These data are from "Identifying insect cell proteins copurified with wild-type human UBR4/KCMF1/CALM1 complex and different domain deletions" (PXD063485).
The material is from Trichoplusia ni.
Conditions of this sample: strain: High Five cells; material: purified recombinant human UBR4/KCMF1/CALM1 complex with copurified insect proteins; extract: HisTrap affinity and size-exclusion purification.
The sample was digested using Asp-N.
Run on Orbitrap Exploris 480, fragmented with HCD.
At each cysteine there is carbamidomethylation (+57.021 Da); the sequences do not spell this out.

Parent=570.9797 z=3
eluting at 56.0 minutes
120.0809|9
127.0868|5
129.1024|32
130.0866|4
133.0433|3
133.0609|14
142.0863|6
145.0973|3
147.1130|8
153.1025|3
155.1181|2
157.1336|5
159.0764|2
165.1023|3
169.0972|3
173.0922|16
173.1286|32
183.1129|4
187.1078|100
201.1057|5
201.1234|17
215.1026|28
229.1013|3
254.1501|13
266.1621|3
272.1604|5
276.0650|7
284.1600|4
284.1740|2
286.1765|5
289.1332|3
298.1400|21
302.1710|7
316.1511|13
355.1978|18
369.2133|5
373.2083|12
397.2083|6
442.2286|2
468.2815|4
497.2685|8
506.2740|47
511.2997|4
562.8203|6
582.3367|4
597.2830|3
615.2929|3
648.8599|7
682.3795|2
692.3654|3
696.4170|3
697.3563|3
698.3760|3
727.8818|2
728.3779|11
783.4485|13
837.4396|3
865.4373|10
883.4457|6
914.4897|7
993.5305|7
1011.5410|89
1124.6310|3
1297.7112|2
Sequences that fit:
1. DVTVTAIPMSGKNIHK (firm)
Modified residues: none
Elemental formula: C74H127N21O23S
Error: +2.2 ppm
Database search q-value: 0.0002
Protein match: methylated diphthine methylhydrolase (LOC113492194, A0A7E5VAP7)
Taxon: Trichoplusia ni
Measured neutral mass: 1709.917 Da
Order taken from the database: D1-V2, T5-A6, G11-K12, N13-I14
Fragment annotation: {"147.1130": "y1", "284.1740": "y2", "511.2997": "y4", "696.4170": "y6", "783.4485": "y7", "914.4897": "y8", "1011.5410": "y9", "506.2740": "y9(2+)", "1124.6310": "y10", "562.8203": "y10(2+)", "648.8599": "y12(2+)", "215.1026": "b2", "316.1511": "b3", "129.1024": "y1-H2O", "130.0866": "y1-NH3", "266.1621": "y2-H2O", "993.5305": "y9-H2O", "497.2685": "y9-H2O(2+)", "298.1400": "b3-H2O", "397.2083": "b4-H2O", "682.3795": "b7-H2O", "187.1078": "a2", "145.0973": "internal-TA-CO", "173.0922": "internal-TA", "173.1286": "internal-VT-CO", "183.1129": "internal-VT-H2O", "201.1057": "internal-PM-CO", "201.1234": "internal-VT", "229.1013": "internal-PM", "254.1501": "internal-VTA-H2O", "272.1604": "internal-VTA", "284.1600": "internal-TVT-H2O", "286.1765": "internal-TAI", "302.1710": "internal-TVT", "373.2083": "internal-TVTA", "615.2929": "internal-PMSGKN"}